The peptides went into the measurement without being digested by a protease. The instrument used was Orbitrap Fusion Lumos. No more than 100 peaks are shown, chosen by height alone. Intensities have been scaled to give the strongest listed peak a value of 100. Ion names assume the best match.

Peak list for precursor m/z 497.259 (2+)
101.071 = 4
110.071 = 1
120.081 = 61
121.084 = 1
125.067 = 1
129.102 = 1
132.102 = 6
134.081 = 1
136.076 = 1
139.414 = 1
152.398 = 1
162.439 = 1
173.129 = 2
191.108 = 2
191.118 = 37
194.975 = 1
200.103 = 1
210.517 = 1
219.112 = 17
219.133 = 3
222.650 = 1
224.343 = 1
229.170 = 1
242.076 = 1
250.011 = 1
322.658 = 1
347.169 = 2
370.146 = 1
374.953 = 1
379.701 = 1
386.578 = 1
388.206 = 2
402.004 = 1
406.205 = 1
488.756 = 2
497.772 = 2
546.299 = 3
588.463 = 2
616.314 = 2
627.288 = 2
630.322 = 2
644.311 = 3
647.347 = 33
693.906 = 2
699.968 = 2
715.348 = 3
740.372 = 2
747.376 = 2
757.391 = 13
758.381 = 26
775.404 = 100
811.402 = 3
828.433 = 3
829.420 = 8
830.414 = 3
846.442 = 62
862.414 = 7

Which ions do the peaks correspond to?
101.071 Q immonium
120.081 F immonium
121.084 F immonium 13C
132.102 y1
191.118 a2
200.103 internal AQ
219.112 b2
219.133 y2
322.658 b6-NH3++
347.169 b3
388.206 y7++
546.299 y5
630.322 y6-NH3
644.311 b6-NH3
647.347 y6
757.391 y7-H2O
758.381 y7-NH3
775.404 y7
828.433 y8-H2O
829.420 y8-NH3
846.442 y8
862.414 b8

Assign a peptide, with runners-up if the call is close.
FAQTRGNSL
Probability: 99%

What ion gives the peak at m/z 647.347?
Assignment for m/z 647.347: y6, i.e. the last 6 residues (TRGNSL), charge 1+.

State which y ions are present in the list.
y1, y2, y5, y6, y7 and y8.